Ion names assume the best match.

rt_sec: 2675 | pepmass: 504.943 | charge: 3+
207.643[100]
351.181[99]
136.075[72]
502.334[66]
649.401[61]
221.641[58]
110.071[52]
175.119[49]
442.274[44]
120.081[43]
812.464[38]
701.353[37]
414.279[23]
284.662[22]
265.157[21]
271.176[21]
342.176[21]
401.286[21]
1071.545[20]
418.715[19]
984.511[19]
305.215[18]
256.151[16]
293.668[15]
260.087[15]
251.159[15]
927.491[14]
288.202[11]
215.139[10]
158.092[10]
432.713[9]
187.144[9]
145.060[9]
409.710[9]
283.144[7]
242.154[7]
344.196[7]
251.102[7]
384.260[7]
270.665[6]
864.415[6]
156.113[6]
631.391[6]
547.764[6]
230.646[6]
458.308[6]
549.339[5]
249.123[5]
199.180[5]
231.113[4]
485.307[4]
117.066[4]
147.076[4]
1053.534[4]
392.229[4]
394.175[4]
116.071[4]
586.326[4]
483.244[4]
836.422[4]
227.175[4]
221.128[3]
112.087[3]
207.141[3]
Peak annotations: 175.119 is y1+ +R, 288.202 is y2+ +L, 401.286 is y3+ +L, 502.334 is y4+ +T, 649.401 is y5+ +F, 812.464 is y6+ +Y, 927.491 is y7+ +D, 984.511 is y8+ +G, 1071.545 is y9+ +S, 442.274 is b1+ +(+304.21)-H, 221.641 is b1++, 265.157 is b2++ +S, 586.326 is b3+ +G, 293.668 is b3++, 701.353 is b4+ +D, 351.181 is b4++, 864.415 is b5+ +Y, 432.713 is b5++, 158.092 is y1-NH3+, 271.176 is y2-NH3+, 384.260 is y3-NH3+, 485.307 is y4-NH3+, 631.391 is y5-H2O+, 1053.534 is y9-H2O+, 256.151 is b2-H2O++, 284.662 is b3-H2O++, 342.176 is b4-H2O++, 547.764 is b7-H2O++, 414.279 is a1+, 836.422 is a5+, 117.066 is int SG-CO, 145.060 is int SG, 187.144 is int TL-CO, 199.180 is int LL-CO, 215.139 is int TL, 221.128 is int FT-CO, 227.175 is int LL, 231.113 is int FT-H2O, 249.123 is int FT, 260.087 is int SGD, 110.071 is imm. H, 112.087 is imm. R-NH3, 120.081 is imm. F, 136.075 is imm. Y, 305.215 is tag ion
Best match: (+304.21)-HSGDYFTLLR
Posterior probability: 99%
Modifications: a TMTpro tag on the N-terminus | Elemental formula: C63[13C]7H106N16[15N]2O19 | Monoisotopic mass: 1511.8057 Da | Intensity explained: 82% | Bonds covered: 9 of 9 | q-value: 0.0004 | Protein: Ubiquitin carboxyl-terminal hydrolase 9X (USP9X, Q93008) | Measured neutral mass: 1511.807 Da

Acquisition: Organism(s): Homo sapiens. Experimental condition: material: cells. The protease used was trypsin. Frag. method: HCD.